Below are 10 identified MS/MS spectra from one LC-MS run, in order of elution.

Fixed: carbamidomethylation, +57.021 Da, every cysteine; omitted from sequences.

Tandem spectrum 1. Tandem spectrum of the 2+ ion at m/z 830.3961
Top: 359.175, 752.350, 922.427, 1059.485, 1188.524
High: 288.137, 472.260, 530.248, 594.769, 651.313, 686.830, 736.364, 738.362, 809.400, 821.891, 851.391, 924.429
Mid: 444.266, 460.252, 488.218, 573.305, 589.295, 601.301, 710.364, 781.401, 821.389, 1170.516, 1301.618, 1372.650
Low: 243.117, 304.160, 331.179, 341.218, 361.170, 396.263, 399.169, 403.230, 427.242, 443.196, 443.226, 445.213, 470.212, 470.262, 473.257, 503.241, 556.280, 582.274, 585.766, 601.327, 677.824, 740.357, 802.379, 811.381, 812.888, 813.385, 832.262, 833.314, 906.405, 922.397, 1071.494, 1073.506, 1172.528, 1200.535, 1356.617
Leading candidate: GVMAIEHADFEGVER [firm]
Chemical formula: C71H110N20O24S
Backbone bonds with an ion: 12 of 14
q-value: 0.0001
What each peak is:
288.137,b3
304.160,y2
331.179,a4
359.175,b4
403.230,y3
443.226,y4-NH3
444.266,a5
445.213,int. MAIE
460.252,y4
472.260,b5
530.248,y9^2+
573.305,a6
585.766,y10-H2O^2+
589.295,y5
594.769,y10^2+
601.301,b6
651.313,y11^2+
677.824,y12-H2O^2+
686.830,y12^2+
710.364,a7
736.364,y6
738.362,b7
752.350,y13^2+
781.401,a8
809.400,b8
821.389,prec-H2O^2+
821.891,prec-H2O^2+ iso1
851.391,y7
922.427,y8
924.429,b9
1059.485,y9
1071.494,b10
1170.516,y10-H2O
1188.524,y10
1200.535,b11
1301.618,y11
1356.617,b13
1372.650,y12

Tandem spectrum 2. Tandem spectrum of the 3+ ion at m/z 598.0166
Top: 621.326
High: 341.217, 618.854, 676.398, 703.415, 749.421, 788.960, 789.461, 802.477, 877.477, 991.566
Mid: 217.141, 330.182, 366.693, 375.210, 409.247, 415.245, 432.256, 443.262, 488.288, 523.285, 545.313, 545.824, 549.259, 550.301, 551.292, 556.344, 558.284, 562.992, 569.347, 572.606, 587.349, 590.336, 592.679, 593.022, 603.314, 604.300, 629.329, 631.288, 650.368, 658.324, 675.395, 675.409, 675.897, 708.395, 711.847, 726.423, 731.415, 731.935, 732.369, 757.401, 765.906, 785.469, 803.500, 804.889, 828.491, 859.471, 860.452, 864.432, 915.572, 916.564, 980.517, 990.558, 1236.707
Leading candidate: SKNILFVIQKPDVYK [firm]
Chemical formula: C85H138N20O22
Backbone bonds with an ion: 10 of 14
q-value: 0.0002
What each peak is:
330.182,b3
341.217,int. NIL
366.693,y6-NH3^2+
375.210,y6^2+
409.247,y3
443.262,b4
488.288,int. NILF
545.313,y9^2+
556.344,b5
603.314,y5-H2O
604.300,y5-NH3
618.854,y10^2+
621.326,y5
675.395,y11^2+
675.897,y11^2+ iso1
676.398,y11^2+ iso2
703.415,b6
731.415,y6-H2O
731.935,y12^2+
749.421,y6
785.469,b7-NH3
788.960,y13^2+
802.477,b7
859.471,y7-H2O
860.452,y7-NH3
877.477,y7
915.572,b8
990.558,y8
1236.707,y10

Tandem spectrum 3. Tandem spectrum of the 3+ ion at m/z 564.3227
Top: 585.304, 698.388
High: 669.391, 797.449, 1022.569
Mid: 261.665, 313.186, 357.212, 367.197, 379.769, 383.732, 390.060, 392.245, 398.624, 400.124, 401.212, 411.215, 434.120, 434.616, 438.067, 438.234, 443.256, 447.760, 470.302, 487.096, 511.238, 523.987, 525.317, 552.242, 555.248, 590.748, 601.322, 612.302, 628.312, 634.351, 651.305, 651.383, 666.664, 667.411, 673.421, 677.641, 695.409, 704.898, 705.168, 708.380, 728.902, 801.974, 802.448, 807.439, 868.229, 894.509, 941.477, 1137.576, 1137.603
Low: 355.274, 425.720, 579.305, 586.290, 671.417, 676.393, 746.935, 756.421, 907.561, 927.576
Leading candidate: AQLLKDPQVIFAGYK [firm]
Chemical formula: C80H127N19O21
Backbone bonds with an ion: 9 of 14
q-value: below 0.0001
What each peak is:
313.186,b3
357.212,int. LKD
367.197,y3
383.732,b7^2+
438.234,y4
447.760,b8^2+
585.304,y5
651.383,b6-H2O
669.391,b6
698.388,y6
797.449,y7
894.509,b8
1022.569,y9
1137.603,y10

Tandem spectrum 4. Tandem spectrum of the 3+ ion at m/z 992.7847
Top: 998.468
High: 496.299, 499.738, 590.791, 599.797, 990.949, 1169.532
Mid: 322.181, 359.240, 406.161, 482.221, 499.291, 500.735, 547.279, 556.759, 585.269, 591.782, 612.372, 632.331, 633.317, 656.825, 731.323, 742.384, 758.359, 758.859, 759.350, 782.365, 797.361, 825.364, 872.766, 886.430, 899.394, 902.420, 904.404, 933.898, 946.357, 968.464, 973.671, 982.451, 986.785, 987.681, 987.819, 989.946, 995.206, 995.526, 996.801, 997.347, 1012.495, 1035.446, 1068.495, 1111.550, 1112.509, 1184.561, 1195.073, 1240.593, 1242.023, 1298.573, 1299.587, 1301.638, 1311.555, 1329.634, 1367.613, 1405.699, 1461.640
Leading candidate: DMDRPQVGIVSMWYEGNPCNMHLAR [firm]
Chemical formula: C126H194N38O38S4
Backbone bonds with an ion: 11 of 24
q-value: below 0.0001
From protein: dihydroxy-acid dehydratase (IlvD, A0A4Y5R903)
What each peak is:
359.240,y3
496.299,y4
499.738,y8^2+
547.279,b10-H2O^2+
556.759,y9^2+
585.269,y10^2+
590.791,b11-H2O^2+
599.797,b11^2+
731.323,y12^2+
758.359,b13^2+
758.859,b13^2+ iso1
825.364,b7-NH3
904.404,b15^2+
986.785,prec-H2O^3+
989.946,b17^2+
998.468,y8
1012.495,b9
1111.550,b10
1112.509,y9
1169.532,y10
1298.573,y11
1299.587,y11 iso1
1301.638,a12
1329.634,b12
1461.640,y12

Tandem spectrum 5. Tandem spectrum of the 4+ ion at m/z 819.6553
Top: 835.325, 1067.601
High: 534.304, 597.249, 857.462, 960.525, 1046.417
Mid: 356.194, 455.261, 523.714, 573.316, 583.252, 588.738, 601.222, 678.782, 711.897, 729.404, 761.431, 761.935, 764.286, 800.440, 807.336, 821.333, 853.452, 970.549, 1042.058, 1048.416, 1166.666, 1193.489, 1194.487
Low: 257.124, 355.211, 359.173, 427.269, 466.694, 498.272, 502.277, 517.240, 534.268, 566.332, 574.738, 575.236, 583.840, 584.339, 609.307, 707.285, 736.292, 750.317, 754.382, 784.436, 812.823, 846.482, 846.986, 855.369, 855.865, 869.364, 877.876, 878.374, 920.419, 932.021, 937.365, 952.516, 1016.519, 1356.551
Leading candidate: GGSMHMYAPNFYGGNGIVGAQVPLGAGVAFAHK [firm]
Chemical formula: C148H219N41O40S2
Backbone bonds with an ion: 21 of 32
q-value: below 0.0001
What each peak is:
257.124,int. GAQ
355.211,y3
356.194,int. VGAQ
359.173,int. PNF
466.694,b9^2+
502.277,y4
523.714,b10^2+
534.304,y11^2+
573.316,y5
583.840,y12^2+
584.339,y12^2+ iso1
588.738,b11-NH3^2+
597.249,b11^2+
601.222,b6
678.782,b12^2+
707.285,b13^2+
711.897,y15^2+
729.404,y7
736.292,a7
761.431,y16^2+
761.935,y16^2+ iso1
764.286,b7
800.440,y8
812.823,b16-NH3^2+
821.333,b16^2+
835.325,b8
846.482,y18^2+
846.986,y18^2+ iso1
857.462,y9
869.364,b17-NH3^2+
877.876,b17^2+
878.374,b17^2+ iso1
932.021,y20^2+
960.525,y21^2+
970.549,y10
1042.058,y22^2+
1046.417,b10
1067.601,y11
1166.666,y12
1193.489,b11
1194.487,b11 iso1
1356.551,b12

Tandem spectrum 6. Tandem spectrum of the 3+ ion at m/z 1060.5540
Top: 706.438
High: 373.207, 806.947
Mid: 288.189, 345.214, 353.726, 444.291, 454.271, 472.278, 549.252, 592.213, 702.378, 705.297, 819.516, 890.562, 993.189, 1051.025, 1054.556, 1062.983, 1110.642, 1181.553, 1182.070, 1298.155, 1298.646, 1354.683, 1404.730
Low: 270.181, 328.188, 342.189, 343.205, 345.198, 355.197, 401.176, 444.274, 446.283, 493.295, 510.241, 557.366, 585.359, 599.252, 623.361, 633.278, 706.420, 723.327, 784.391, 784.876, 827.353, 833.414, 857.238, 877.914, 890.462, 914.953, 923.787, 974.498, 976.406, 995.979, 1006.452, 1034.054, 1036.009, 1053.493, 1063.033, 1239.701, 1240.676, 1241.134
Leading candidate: TTGIVLDSGDGVTHDVPIYEGYALPHAILR [good]
Chemical formula: C143H223N37O45
Backbone bonds with an ion: 11 of 29
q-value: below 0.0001
What each peak is:
270.181,int. GIV
328.188,int. VLD
345.214,y6-NH3^2+
353.726,y6^2+
355.197,b4-H2O
373.207,b4
454.271,b5-H2O
472.278,b5
557.366,a6
585.359,b6
706.438,y6
784.391,b16^2+
806.947,y14^2+
819.516,y7
890.562,y8
993.189,y28^3+
1054.556,prec-H2O^3+
1110.642,y10
1239.701,y11
1298.155,y24^2+
1298.646,y24^2+ iso1
1354.683,b26^2+

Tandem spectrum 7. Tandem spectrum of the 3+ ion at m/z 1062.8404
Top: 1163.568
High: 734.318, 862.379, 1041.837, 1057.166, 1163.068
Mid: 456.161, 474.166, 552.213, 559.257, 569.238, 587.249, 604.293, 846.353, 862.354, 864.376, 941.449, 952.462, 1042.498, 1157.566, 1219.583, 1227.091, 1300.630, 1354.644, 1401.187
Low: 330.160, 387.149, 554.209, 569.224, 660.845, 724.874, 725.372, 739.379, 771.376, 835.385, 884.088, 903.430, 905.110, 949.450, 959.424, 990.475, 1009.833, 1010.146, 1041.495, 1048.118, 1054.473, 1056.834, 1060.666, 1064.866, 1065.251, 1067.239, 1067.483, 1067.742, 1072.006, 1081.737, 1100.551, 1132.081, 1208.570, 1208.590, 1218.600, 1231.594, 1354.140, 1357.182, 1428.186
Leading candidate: CPESLFQPSFLGM[+15.9949]EVAGIHETTFNSIMK [good]
Chemical formula: C141H216N34O44S3
Backbone bonds with an ion: 9 of 27
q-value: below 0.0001
What each peak is:
456.161,b4-H2O
474.166,b4
559.257,a5
569.238,b5-H2O
587.249,b5
604.293,y10^2+
660.845,y11^2+
724.874,y13^2+
725.372,y13^2+ iso1
734.318,b6
739.379,y6
862.379,b7
903.430,y16-H2O^2+
959.424,b8
1056.834,prec-H2O^3+
1057.166,prec-NH3^3+
1163.068,y21^2+
1163.568,y21^2+ iso1
1218.600,y22-NH3^2+
1227.091,y22^2+
1300.630,y23^2+
1357.182,y24^2+

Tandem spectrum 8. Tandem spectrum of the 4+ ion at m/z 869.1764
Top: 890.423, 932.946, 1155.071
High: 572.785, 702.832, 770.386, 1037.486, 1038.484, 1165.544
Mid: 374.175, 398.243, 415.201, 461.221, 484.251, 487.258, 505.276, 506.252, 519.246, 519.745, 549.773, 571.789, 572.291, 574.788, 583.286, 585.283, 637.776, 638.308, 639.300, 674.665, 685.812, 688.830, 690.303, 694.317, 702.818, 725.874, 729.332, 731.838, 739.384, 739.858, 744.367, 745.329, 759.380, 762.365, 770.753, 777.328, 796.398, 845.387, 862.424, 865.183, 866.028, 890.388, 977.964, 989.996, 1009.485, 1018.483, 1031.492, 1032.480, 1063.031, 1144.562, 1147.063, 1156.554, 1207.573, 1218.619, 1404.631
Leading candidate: FRCPESLFQPSFLGMEVAGIHETTFNSIMK [good]
Chemical formula: C156H237N39O45S3
Backbone bonds with an ion: 9 of 29
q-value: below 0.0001
What each peak is:
519.246,b8^2+
583.286,b9^2+
690.303,b5
739.384,y6
739.858,b12-H2O^2+
770.386,y21^3+
777.328,b6
796.398,b13-H2O^2+
862.424,a7
890.423,b7
932.946,y17^2+
1037.486,b8
1038.484,b8 iso1
1063.031,y19^2+
1155.071,y21^2+
1165.544,b9
1207.573,y10

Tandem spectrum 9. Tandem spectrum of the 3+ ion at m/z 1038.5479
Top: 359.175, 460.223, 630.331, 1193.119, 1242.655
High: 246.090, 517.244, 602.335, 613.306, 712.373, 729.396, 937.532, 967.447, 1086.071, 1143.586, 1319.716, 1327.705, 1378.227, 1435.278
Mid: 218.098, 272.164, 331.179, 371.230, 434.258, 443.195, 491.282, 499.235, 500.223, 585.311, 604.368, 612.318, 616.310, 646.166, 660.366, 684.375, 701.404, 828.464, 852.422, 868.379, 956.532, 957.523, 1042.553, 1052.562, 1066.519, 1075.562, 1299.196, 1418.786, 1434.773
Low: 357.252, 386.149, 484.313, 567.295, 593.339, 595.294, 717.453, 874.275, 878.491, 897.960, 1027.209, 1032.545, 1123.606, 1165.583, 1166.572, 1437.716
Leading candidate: NMLTGLVVDSGDGVTHVVPVADGYLIGSSIK [firm]
Chemical formula: C137H225N35O45S
Backbone bonds with an ion: 20 of 30
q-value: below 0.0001
What each peak is:
218.098,a2
246.090,b2
331.179,a3
359.175,b3
371.230,int. TGLV
434.258,y4
443.195,b4-NH3
460.223,b4
491.282,y5
499.235,b5-H2O
500.223,b5-NH3
517.244,b5
602.335,a6
604.368,y6
612.318,b6-H2O
613.306,b6-NH3
630.331,b6
660.366,y13^2+
701.404,a7
712.373,b7-NH3
717.453,y7
729.396,b7
828.464,b8
878.491,y17^2+
897.960,b18^2+
937.532,y9
956.532,y19^2+
1032.545,prec-H2O^3+
1042.553,y21^2+
1052.562,y10
1086.071,y22^2+
1123.606,y11
1143.586,y23^2+
1193.119,y24^2+
1242.655,y25^2+
1299.196,y26^2+
1319.716,y13
1327.705,y27^2+
1378.227,y28^2+
1418.786,y14
1434.773,y29^2+
1435.278,y29^2+ iso1

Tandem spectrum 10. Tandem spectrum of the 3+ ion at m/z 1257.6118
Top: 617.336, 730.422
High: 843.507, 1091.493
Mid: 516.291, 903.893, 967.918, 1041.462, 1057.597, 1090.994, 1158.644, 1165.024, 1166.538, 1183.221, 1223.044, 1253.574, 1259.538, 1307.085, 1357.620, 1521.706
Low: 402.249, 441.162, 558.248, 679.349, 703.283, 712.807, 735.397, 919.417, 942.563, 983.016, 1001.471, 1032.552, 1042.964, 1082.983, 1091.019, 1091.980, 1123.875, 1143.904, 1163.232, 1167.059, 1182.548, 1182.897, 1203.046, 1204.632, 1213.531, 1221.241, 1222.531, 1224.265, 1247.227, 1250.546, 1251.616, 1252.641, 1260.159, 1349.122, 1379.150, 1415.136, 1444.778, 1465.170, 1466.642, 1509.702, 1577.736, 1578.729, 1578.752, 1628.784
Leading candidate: EIYCHLTCATDTQNVQFVFDAVTDVIITNNLR [good]
Chemical formula: C164H256N44O54S2
Backbone bonds with an ion: 14 of 31
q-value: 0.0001
What each peak is:
402.249,y3
516.291,y4
617.336,y5
703.283,b5
730.422,y6
843.507,y7
903.893,b15^2+
942.563,y8
967.918,b16^2+
983.016,y17^2+
1032.552,y18^2+
1041.462,b17^2+
1057.597,y9
1090.994,b18^2+
1091.493,b18^2+ iso1
1158.644,y10
1213.531,b20-NH3^2+
1251.616,prec-H2O^3+
1252.641,y22-H2O^2+
1307.085,b22^2+
1349.122,b23-NH3^2+
1357.620,b23^2+
1415.136,b24^2+
1577.736,b27^2+

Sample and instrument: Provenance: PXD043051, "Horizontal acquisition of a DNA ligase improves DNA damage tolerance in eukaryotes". Species of origin: Adineta vaga. The sample: material: whole animal soluble protein extract. The protease used was trypsin. The mass spectrometer was timsTOF Pro.